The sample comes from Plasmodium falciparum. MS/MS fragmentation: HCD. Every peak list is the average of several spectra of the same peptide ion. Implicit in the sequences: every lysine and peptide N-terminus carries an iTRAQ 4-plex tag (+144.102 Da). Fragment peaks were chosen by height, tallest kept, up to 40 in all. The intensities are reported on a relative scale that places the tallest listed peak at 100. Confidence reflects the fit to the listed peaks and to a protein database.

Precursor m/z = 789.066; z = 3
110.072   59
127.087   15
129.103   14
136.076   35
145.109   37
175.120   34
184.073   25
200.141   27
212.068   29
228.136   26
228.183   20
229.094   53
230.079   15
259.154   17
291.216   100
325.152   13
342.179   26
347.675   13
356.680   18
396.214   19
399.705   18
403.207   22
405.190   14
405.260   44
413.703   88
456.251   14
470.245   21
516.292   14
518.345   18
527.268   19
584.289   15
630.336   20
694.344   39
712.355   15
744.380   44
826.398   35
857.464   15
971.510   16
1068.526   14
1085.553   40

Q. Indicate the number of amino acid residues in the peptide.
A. The peptide has 19 residues.

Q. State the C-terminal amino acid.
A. R = arginine.

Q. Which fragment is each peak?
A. y1 at 175.120; y3 at 403.207; y4 at 516.292; y5 at 630.336; y6 at 744.380; y7 at 857.464; y8 at 971.510; y9 at 1085.553; b1 at 259.154; b2 at 396.214; b5 at 712.355; b5^2+ at 356.680; b6 at 826.398; b6^2+ at 413.703; b7^2+ at 470.245; b8^2+ at 527.268; b9^2+ at 584.289; y9-NH3 at 1068.526; b5-H2O at 694.344; b5-H2O^2+ at 347.675; b6-NH3^2+ at 405.190; int. NI-CO at 200.141; int. NI at 228.136; int. NN at 229.094; int. NNI at 342.179; Imm-H at 110.072; whole tag at 145.109

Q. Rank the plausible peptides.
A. {"NHTTNNINNINNINNINNR": 0.99}

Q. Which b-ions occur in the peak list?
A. b1, b2, b5, b6, b7, b8 and b9.

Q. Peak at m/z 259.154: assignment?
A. m/z 259.154 corresponds to b1, i.e. the first residue (N), charge 1+.

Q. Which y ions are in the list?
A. y1, y3, y4, y5, y6, y7, y8 and y9.